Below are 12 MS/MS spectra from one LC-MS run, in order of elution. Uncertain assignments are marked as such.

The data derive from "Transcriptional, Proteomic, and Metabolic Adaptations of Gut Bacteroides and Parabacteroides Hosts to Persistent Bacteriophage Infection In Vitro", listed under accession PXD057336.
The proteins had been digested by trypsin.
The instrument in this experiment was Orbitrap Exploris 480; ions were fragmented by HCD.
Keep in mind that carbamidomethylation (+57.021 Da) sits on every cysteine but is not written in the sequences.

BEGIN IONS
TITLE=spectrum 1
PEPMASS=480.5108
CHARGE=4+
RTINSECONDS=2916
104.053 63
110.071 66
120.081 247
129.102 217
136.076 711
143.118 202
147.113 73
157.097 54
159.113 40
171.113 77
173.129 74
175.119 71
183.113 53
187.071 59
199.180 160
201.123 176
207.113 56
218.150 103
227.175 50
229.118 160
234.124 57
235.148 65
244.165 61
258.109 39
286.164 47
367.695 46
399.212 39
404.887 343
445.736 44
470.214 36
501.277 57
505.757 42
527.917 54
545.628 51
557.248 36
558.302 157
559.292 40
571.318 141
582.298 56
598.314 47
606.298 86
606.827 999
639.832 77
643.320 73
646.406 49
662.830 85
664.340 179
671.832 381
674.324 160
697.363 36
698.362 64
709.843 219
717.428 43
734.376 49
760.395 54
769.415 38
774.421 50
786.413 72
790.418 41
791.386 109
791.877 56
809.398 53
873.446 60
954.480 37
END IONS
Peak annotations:
mz,ion
147.11,y1
717.43,y7
769.42,y14^2+
545.63,y15^3+
171.11,b2
129.10,y1-H2O
671.83,b13-H2O^2+
143.12,a2
120.08,immonium F
Best match: AVNPSIKDTEFASNIKGK 0.55; else something unlisted 0.45

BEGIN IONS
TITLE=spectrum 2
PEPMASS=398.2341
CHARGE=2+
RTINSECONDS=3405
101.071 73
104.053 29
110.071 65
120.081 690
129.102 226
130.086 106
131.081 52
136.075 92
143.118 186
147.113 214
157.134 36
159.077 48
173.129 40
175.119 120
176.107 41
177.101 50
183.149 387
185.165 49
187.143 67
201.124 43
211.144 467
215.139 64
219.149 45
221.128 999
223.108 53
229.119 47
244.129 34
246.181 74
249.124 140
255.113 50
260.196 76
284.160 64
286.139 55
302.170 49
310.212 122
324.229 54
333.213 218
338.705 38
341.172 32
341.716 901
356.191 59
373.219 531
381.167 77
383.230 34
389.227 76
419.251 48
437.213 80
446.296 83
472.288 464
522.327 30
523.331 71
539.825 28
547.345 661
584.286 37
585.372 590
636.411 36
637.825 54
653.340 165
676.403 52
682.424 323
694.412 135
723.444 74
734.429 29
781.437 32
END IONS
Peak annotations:
mz,ion
147.11,y1
246.18,y2
333.21,y3
446.30,y4
547.35,y5
694.41,y6
249.12,b2
129.10,y1-H2O
130.09,y1-NH3
215.14,y4-NH3^2+
676.40,y6-H2O
338.71,y6-H2O^2+
221.13,a2
389.23,precursor-H2O^2+
284.16,internal TIS-H2O
302.17,internal TIS
120.08,immonium F
Best match: TFTISVK 0.95
Theoretical neutral mass: 794.4538 Da; Mass error: -0.2 ppm

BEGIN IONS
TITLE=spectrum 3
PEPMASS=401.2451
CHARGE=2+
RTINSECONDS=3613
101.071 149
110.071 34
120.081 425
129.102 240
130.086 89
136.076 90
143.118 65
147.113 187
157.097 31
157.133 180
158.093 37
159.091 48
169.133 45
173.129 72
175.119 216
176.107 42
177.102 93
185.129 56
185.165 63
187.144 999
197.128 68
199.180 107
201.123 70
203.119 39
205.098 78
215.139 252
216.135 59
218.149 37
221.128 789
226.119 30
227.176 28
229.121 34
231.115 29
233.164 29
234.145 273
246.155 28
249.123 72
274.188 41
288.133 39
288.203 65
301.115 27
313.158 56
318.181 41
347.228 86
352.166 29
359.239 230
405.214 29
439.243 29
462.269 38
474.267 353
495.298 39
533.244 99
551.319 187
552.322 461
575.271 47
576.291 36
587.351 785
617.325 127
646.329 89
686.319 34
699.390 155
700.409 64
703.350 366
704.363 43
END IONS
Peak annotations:
mz,ion
175.12,y1
246.16,y2
359.24,y3
474.27,y4
587.35,y5
215.14,b2
158.09,y1-NH3
229.12,y4-NH3^2+
197.13,b2-H2O
187.14,a2
Best match: TLIDIAR 0.80; else something unlisted 0.20

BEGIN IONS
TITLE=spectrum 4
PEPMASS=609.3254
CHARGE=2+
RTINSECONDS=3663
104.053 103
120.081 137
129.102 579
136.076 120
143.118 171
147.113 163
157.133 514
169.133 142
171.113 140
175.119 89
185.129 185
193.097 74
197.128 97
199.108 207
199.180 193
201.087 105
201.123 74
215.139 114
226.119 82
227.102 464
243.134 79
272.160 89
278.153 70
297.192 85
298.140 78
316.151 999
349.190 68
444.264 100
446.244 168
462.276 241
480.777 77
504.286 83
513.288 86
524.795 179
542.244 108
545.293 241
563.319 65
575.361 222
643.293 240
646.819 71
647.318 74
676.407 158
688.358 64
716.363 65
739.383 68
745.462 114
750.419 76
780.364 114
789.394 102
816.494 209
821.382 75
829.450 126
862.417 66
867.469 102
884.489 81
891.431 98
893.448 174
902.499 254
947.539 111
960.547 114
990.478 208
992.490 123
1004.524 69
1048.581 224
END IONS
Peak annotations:
mz,ion
316.15,y3
542.24,y5
643.29,y6
349.19,b3
462.28,b4
575.36,b5
676.41,b6
902.50,b8
201.09,y2-H2O
298.14,y3-H2O
444.26,b4-H2O
884.49,b8-H2O
193.10,a2
136.08,immonium Y
Best match: GYKLITPEPEA 0.85; else something unlisted 0.15
Theoretical neutral mass: 1216.6340 Da; Mass error: +1.9 ppm
Further peaks fit a co-eluting peptide: AVTMADITKLR, charge 2, m/z 609.85; its peaks: b2 171.11, y1 175.12, b3 272.16, y6 745.46, y7 816.49, y8 947.54, y9 1048.58

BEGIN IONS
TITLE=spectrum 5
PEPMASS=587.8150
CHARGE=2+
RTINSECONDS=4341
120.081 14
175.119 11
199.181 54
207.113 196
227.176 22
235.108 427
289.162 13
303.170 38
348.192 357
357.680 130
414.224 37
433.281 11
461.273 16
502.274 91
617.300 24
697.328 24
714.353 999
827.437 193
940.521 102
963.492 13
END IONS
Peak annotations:
mz,ion
175.12,y1
289.16,y3
502.27,y5
617.30,y6
714.35,y7
357.68,y7^2+
827.44,y8
414.22,y8^2+
940.52,y9
235.11,b2
348.19,b3
461.27,b4
697.33,y7-NH3
207.11,a2
433.28,a4
199.18,internal II-CO
227.18,internal II
120.08,immonium F
Best match: SFIIPDNVGGR 0.99
Theoretical neutral mass: 1173.6142 Da; Mass error: +1.0 ppm; Species: Bacteroides intestinalis

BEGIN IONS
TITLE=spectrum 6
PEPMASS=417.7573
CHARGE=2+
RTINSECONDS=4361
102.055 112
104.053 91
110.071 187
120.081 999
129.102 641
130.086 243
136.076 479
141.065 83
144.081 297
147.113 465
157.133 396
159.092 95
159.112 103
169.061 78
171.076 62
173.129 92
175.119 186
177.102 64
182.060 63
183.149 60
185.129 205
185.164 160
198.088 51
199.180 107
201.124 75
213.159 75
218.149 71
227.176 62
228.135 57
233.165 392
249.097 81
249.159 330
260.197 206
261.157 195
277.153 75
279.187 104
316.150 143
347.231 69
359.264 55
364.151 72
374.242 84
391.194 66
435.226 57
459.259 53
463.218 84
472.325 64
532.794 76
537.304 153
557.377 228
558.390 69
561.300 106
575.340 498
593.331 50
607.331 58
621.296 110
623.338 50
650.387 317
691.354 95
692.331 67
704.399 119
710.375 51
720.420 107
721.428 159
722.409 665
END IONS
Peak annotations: no ion series assigned
Best match: unassigned

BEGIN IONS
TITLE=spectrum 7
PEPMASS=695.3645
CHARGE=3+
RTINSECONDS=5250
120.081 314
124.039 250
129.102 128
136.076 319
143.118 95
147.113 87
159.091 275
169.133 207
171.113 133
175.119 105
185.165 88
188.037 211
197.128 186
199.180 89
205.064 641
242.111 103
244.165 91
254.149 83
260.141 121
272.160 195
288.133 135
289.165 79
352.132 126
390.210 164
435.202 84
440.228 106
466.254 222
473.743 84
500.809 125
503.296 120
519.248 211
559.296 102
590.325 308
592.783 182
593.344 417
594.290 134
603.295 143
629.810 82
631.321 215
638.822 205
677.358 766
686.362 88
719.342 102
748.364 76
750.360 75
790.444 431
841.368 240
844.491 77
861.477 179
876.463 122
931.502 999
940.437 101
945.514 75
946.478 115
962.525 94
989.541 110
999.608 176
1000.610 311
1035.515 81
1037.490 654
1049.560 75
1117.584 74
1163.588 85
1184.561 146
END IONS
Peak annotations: no ion series assigned
Best match: no peptide assigned
A peptide near this m/z would explain some peaks: GM(ox)FPVFCVCAGK, charge 2, m/z 694.81; its peaks: y1 147.11, b2 205.06, b3 352.13, y4 435.20, y7 841.37, y8 940.44, y9 1037.49, y10 1184.56

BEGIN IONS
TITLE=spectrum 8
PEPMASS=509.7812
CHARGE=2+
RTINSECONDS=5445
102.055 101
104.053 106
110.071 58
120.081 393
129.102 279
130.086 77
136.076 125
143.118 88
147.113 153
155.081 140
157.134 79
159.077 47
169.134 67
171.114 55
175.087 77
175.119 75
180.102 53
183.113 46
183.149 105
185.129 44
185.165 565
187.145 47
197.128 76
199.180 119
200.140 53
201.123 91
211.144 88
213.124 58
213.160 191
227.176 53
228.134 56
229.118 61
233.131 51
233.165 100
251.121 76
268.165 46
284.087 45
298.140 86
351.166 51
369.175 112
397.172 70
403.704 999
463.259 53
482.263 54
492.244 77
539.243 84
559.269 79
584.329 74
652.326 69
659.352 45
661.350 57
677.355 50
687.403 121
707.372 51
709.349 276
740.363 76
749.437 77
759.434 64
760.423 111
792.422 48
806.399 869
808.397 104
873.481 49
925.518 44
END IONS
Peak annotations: no ion series assigned
Best match: unassigned

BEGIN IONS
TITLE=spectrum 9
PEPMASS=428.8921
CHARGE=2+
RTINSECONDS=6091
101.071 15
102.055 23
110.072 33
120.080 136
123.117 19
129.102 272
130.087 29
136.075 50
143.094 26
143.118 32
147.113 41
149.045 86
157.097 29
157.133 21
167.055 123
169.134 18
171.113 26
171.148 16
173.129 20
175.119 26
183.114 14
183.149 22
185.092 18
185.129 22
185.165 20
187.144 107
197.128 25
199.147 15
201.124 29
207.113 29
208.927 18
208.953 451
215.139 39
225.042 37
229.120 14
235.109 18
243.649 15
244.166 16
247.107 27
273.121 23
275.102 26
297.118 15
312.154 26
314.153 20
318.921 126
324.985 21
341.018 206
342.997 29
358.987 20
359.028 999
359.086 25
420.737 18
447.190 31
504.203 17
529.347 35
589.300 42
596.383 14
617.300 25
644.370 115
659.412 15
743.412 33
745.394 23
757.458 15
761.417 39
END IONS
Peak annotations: no ion series assigned
Best match: no confident match

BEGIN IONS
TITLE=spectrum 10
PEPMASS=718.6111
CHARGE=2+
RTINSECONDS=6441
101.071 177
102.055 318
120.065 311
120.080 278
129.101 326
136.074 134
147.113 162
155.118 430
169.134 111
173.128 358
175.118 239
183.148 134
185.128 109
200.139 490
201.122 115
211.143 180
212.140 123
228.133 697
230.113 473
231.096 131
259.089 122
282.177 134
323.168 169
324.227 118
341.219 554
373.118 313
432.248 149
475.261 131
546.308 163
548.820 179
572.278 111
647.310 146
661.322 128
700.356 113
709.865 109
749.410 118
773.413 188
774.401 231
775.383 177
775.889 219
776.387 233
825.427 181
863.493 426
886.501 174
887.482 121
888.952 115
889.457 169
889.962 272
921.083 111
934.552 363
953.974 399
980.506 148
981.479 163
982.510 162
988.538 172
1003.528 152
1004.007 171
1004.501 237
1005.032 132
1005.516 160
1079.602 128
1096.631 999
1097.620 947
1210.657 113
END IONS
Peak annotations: no ion series assigned
Best match: no reliable match

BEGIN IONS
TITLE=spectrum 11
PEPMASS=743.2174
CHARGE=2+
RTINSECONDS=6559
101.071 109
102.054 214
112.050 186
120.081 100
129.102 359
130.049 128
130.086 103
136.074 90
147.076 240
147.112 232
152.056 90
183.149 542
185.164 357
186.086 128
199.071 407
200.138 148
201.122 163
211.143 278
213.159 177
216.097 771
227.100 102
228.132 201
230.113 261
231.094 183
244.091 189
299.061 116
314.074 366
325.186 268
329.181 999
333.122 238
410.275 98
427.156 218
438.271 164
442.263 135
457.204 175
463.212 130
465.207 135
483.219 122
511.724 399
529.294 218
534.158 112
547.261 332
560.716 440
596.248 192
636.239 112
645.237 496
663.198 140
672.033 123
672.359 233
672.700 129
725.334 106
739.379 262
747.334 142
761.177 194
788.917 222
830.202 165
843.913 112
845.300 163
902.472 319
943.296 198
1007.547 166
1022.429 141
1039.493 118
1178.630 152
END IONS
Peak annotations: no ion series assigned
Best match: none found

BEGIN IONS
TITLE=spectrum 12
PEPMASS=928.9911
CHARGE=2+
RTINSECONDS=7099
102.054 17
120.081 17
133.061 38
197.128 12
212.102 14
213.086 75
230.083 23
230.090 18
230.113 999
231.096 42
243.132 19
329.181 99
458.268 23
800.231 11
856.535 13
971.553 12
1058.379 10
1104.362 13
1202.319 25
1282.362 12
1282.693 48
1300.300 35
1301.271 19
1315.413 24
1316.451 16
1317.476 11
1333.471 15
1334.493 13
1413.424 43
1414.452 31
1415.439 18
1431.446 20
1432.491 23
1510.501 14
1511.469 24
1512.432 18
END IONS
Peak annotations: no ion series assigned
Best match: unknown